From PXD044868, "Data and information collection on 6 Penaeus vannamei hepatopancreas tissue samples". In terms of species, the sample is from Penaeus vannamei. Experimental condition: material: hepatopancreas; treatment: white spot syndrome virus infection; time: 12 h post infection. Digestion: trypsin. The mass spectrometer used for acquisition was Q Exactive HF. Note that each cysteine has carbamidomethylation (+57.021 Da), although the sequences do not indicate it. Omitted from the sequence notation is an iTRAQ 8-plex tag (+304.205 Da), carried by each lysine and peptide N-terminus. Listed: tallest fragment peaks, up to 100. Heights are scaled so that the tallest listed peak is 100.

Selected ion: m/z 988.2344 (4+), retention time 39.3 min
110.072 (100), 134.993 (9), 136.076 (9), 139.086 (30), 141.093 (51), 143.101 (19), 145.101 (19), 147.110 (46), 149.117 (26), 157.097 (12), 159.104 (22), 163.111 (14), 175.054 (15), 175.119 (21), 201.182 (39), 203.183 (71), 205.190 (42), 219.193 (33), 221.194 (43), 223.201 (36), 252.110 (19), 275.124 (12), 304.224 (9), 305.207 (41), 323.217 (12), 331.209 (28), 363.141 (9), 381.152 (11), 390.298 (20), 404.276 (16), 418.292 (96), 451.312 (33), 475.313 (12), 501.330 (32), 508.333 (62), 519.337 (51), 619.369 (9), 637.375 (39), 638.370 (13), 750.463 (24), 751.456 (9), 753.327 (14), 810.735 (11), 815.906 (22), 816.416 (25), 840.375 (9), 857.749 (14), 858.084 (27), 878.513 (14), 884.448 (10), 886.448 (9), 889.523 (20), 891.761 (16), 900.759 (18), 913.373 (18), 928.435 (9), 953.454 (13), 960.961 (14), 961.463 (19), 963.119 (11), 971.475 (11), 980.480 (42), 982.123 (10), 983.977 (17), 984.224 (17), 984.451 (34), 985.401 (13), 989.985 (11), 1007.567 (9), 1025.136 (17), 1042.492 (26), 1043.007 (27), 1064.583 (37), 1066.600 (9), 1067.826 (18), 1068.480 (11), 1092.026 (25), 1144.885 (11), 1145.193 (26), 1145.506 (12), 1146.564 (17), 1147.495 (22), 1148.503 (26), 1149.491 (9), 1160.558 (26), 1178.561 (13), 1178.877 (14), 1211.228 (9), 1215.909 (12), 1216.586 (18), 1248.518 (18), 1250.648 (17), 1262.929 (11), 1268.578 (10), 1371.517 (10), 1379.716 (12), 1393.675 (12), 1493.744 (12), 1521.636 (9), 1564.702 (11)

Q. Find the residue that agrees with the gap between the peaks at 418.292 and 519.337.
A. Delta = 101.045; match: threonine (T) (residue mass 101.048).

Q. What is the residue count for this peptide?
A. A total of 29 residues.

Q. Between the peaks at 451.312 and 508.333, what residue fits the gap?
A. The residue mass of glycine (G) is 57.021, which matches the gap of 57.021.

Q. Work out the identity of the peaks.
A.
y1 +K 451.312
y2 +G 508.333
y3 +E 637.375
y4 +L 750.463
y5 +Q 878.513
y6 +E 1007.567
y7 +G 1064.583
y8 +W 1250.648
y9 +E 1379.716
y10 +N 1493.744
y11++ +H 815.906
y12++ +H 884.448
y22+++ 953.454
b1 +L 418.292
b2 +T 519.337
b10 1393.675
b15++ 960.961
b16++ +Y 1042.492
b17++ +V 1092.026
b18++ +H 1160.558
b20+++ +HN 857.749
b21+++ +E 900.759
y3-H2O 619.369
b2-H2O 501.330
a1 390.298
precursor-NH3++++ 983.977
internal-HNE-H2O 363.141
internal-HNE 381.152
immonium H 110.072
immonium Y 136.076
b20+++ iso1 858.084
b15++ iso1 961.463
precursor-NH3++++ iso1 984.224

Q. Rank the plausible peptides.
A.
* LTPFEAEGEDGRGQEYVHHNEWGEQLEGK	secure, 99%

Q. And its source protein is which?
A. Acylamino-acid-releasing enzyme (C7M84_013419, A0A423SW39), residues 181 to 209.

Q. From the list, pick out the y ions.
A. y1, y2, y3, y4, y5, y6, y7, y8, y9, y10, y11, y12 and y22.